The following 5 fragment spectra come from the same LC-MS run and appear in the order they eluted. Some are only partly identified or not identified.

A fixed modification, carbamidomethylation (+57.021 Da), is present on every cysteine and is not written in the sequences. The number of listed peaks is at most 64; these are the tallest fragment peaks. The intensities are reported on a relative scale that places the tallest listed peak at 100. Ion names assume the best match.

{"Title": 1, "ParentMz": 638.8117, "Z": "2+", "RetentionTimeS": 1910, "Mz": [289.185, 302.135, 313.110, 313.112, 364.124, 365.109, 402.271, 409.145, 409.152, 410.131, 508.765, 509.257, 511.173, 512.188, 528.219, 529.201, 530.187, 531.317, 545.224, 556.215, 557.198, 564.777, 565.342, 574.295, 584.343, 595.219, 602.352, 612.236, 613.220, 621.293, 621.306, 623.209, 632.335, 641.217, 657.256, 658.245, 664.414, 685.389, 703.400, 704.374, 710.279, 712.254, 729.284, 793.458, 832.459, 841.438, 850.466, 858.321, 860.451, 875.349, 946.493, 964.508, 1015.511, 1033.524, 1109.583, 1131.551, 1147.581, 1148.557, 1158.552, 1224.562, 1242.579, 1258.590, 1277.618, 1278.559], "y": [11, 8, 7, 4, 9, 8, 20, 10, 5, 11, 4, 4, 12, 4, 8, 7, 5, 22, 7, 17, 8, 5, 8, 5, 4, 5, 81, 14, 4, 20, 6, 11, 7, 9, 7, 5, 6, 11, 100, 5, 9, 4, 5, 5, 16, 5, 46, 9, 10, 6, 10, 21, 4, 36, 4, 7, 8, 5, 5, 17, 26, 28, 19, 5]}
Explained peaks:
289.19 y3
302.14 TAE internal
313.11 b3
402.27 y4
409.15 b4-18
410.13 b4-17
508.77 y10-17^2
531.32 y5
556.22 b5-18
557.20 b5-17
574.30 y11^2
584.34 y6-18
602.35 y6
657.26 b6-18
658.25 b6-17
685.39 y7-18
703.40 y7
729.28 b7-17
832.46 y8-18
850.47 y8
858.32 b8-17
875.35 b8
946.49 y9-18
964.51 y9
1015.51 y10-18
1033.52 y10
1147.58 y11
Sequence: ENS(-18.01)NFTAELAAK (very likely)
Monoisotopic mass: 1275.6095 Da
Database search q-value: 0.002

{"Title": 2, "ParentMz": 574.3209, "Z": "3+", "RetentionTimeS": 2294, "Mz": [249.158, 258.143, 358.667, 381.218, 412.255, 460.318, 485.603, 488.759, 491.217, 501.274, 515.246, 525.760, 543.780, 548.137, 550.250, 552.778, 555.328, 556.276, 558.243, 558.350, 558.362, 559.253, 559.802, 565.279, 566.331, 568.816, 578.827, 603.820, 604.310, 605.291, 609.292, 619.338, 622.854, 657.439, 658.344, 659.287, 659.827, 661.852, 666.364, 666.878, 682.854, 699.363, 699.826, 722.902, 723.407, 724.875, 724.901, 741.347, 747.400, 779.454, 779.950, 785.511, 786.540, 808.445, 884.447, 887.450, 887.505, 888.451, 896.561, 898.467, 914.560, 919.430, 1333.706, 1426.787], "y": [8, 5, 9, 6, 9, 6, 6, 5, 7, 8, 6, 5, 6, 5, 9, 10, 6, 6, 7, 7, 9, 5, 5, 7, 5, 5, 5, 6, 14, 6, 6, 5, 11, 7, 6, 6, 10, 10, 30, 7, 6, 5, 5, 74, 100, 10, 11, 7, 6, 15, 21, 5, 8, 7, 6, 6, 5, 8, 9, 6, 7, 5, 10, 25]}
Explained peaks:
249.16 a2
412.26 VAQI internal
558.36 y5
622.85 y11^2
657.44 y6
666.36 y12^2
722.90 y13^2
723.41 y13^2 M+1
779.45 y14^2
779.95 y14^2 M+1
785.51 y7
914.56 y8
1426.79 y13-18
Sequence: YILSDNTQ(+0.98)KVAQIVK (likely); YILSDN(+0.98)TQKVAQIVK (long shot)

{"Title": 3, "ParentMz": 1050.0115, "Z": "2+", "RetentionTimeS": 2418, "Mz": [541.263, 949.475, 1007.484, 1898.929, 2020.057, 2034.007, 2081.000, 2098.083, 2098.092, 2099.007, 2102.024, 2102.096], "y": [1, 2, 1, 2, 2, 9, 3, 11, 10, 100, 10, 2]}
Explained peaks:
541.26 b5
949.48 y15^2
2099.01 parent
Sequence: SNPELMQ(+0.98)KYELLEM(+15.99)QTK (long shot); SNPELMQKYELLEM(+15.99)Q(+0.98)TK (long shot); SNPELM(+15.99)QKYELLEMQ(+0.98)TK (long shot); SNPELMQKYELLEM(+15.99)QTK picked at isotope +1 (long shot)

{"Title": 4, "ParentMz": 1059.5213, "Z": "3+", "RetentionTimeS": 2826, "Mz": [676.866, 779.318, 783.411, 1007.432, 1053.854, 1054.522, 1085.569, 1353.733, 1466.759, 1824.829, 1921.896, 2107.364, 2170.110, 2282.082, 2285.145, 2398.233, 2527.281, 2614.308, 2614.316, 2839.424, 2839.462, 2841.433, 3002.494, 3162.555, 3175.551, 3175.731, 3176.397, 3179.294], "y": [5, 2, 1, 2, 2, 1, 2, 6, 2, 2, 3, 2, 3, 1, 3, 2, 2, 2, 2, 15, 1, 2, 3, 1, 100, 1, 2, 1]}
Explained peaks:
676.87 y12^2
779.32 b7
783.41 y7
1007.43 b9
1053.85 parent-17^3
1085.57 y19^2
1466.76 y13
1824.83 b16
1921.90 b17
2170.11 y19
2285.15 y20
2398.23 y21
2527.28 y22
2614.31 y23
2839.42 y25
3002.49 y26
Sequence: SSYPQSQ(+0.98)LDPYIKSDNPPVYISTVTYGR (toss-up); SSYPQSQ(+0.98)IDPYIKSDNPPVYISTVTYGR (toss-up); SSYPQ(+0.98)SQLDPYIKSDNPPVYISTVTYGR (long shot)

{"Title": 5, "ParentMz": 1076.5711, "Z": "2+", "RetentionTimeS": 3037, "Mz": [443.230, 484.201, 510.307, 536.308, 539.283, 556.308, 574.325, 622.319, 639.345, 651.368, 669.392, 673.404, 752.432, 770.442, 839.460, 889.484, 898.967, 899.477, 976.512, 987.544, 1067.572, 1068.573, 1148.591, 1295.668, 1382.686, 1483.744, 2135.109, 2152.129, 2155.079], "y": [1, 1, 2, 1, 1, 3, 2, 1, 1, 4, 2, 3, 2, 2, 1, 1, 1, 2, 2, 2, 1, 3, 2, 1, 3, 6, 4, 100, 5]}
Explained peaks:
443.23 b5
539.28 y10^2
556.31 b6
574.33 y5
669.39 b7
673.40 y6
752.43 b8-18
770.44 b8
839.46 b9-18
889.48 y8
898.97 y17^2
899.48 y17^2 M+1
976.51 y9
1067.57 parent-18^2
1148.59 y11
1295.67 y12
1382.69 y13
1483.74 y14
2152.13 parent
Sequence: ANGLSLLTSFATSTDVAEAKR (near certain)
Monoisotopic mass: 2151.1172 Da
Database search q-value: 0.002
Specificity: one end was not made by the enzyme

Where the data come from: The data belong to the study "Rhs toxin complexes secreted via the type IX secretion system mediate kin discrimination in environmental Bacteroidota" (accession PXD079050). The sample comes from Chryseobacterium nematophagum. Experimental condition: material: culture supernatant (secreted proteins); genotype: wild type; time: overnight culture; extract: TCA precipitation. Enzyme used for proteolysis: trypsin. The data come from timsTOF HT.